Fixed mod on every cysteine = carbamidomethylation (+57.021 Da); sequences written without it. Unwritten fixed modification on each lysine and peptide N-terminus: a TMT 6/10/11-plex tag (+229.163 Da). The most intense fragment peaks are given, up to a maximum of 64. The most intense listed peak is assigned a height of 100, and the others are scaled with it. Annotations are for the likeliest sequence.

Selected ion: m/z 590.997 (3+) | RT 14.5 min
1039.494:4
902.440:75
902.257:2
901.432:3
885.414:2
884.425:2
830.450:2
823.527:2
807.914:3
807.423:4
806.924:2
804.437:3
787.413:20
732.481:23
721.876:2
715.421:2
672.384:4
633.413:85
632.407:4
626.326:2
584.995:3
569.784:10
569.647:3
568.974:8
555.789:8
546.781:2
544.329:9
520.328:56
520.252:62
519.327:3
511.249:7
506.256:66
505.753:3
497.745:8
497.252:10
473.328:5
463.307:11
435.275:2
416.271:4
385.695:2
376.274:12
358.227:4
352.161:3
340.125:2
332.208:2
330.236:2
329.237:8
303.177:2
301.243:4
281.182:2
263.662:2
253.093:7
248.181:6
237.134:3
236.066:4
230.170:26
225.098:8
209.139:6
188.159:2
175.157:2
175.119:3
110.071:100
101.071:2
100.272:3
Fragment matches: 376.274 y1 +K | 463.307 y2 +S | 520.328 y3 +G | 633.413 y4 +L | 732.481 y5 +V | 435.275 y6^2 +H | 721.876 y11^2 | 329.237 b1 +V | 416.271 b2 +S | 544.329 b3 +Q | 672.384 b4 +Q | 787.413 b5 +D | 902.440 b6 +D | 1039.494 b7 +H | 520.252 b7^2 | 569.784 b8^2 +V | 626.326 b9^2 +L | 358.227 y5-NH3^2 | 884.425 b6-H2O | 885.414 b6-NH3 | 511.249 b7-H2O^2 | 301.243 a1 | 584.995 precursor-H2O^3 | 209.139 HV-CO internal | 225.098 DH-CO internal | 237.134 HV internal | 253.093 DH internal | 352.161 DHV internal | 101.071 imm Q | 110.071 imm H | 230.170 cleaved tag
Candidates, best first:
1. VSQQDDHVLGSK [confident]
Mods: only the fixed ones | Elemental formula: C70[13C]8H129N19[15N]2O25 | Cleavages seen: 11 of 11 | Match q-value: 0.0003 | Source protein: non-specific serine/threonine protein kinase (BMP2K, E1C764) | Species: Gallus gallus | Precursor neutral mass: 1769.969 Da

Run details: Source organism: Gallus gallus. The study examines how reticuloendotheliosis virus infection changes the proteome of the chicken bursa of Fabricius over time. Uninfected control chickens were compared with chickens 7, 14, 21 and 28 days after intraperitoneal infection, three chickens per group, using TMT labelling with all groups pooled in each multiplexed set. Conditions of this sample: strain: specific-pathogen-free chicken; material: bursa of Fabricius; fraction: 8. The protein sample was treated with trypsin for digestion. How were the spectra acquired? On Q Exactive Plus, using HCD.